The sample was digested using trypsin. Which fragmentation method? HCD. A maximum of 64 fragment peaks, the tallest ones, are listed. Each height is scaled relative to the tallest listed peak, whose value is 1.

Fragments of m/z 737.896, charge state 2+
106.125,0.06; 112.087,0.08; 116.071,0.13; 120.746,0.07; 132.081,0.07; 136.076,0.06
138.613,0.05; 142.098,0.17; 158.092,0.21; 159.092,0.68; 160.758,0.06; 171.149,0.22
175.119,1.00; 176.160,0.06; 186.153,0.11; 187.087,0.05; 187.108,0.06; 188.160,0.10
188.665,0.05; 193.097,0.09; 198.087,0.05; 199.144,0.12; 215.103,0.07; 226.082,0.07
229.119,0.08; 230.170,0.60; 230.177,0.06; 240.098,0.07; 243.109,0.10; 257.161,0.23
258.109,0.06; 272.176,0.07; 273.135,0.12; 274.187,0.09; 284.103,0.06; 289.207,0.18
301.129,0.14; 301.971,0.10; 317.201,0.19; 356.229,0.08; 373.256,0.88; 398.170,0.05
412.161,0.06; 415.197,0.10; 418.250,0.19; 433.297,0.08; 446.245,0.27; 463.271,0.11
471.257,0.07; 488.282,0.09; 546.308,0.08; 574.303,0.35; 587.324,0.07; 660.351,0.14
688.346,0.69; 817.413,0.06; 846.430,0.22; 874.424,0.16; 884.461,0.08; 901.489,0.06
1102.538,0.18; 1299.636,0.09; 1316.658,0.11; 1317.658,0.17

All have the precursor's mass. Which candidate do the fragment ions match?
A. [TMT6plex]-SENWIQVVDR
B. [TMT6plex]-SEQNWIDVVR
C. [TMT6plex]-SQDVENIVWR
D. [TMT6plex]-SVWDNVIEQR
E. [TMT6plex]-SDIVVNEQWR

The answer is B. Per candidate, the matched b and y ions number 4 for A, 11 for B, 2 for C, 2 for D and 2 for E.

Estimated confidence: 99%
Ions assigned: 175.119 [y1 +R]; 274.187 [y2 +V]; 373.256 [y3 +V]; 488.282 [y4 +D]; 901.489 [y7 +NWI]; 317.201 [b1 +[TMT6plex]-S]; 446.245 [b2 +E]; 574.303 [b3 +Q]; 688.346 [b4 +N]; 874.424 [b5 +W]; 1102.538 [b7 +ID]; 158.092 [y1-NH3]; 257.161 [y2-NH3]; 356.229 [y3-NH3]; 471.257 [y4-NH3]; 884.461 [y7-NH3]; 289.207 [a1]; 418.250 [a2]; 546.308 [a3]; 660.351 [a4]; 846.430 [a5]; 171.149 [internal VV-CO]; 187.108 [internal DV-CO]; 199.144 [internal VV]; 215.103 [internal DV]; 229.119 [internal ID]; 240.098 [internal EQ-H2O]; 243.109 [internal QN]; 258.109 [internal EQ]; 273.135 [internal NW-CO]; 301.129 [internal NW]; 415.197 [internal WID]; 112.087 [immonium R-NH3]; 159.092 [immonium W]; 230.170 [whole tag]